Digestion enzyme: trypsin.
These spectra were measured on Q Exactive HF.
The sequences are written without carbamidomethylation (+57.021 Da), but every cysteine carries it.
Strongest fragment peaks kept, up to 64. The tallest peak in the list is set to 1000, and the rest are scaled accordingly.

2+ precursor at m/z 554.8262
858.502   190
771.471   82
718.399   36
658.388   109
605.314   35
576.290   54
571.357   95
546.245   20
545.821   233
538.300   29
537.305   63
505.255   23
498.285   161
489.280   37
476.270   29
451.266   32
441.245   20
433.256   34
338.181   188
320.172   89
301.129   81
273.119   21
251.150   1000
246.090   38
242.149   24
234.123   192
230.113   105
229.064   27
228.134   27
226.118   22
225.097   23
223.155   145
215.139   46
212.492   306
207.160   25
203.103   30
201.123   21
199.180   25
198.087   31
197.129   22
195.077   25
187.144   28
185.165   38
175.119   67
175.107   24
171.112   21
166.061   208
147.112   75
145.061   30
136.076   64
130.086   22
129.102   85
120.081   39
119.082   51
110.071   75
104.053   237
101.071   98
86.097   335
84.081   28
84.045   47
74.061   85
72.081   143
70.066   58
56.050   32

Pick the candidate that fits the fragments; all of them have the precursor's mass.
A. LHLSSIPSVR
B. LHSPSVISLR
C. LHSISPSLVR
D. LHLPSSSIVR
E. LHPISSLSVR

LHSISPSLVR, candidate C. b and y ion matches: 8 for A, 6 for B, 10 for C, 4 for D and 4 for E.

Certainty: near certain
Matched peaks:
| m/z | ion |
|---|---|
| 70.066 | imm P |
| 72.081 | imm V |
| 86.097 | imm L/I |
| 110.071 | imm H |
| 175.119 | y1 |
| 201.123 | int(SI) |
| 223.155 | a2 |
| 225.097 | int(HS) |
| 251.150 | b2 |
| 320.172 | b3-H2O |
| 338.181 | b3 |
| 433.256 | b4-H2O |
| 451.266 | b4 |
| 489.280 | y9-H2O 2+ |
| 498.285 | y9 2+ |
| 538.300 | b5 |
| 545.821 | precursor-H2O 2+ |
| 571.357 | y5 |
| 658.388 | y6 |
| 771.471 | y7 |
| 858.502 | y8 |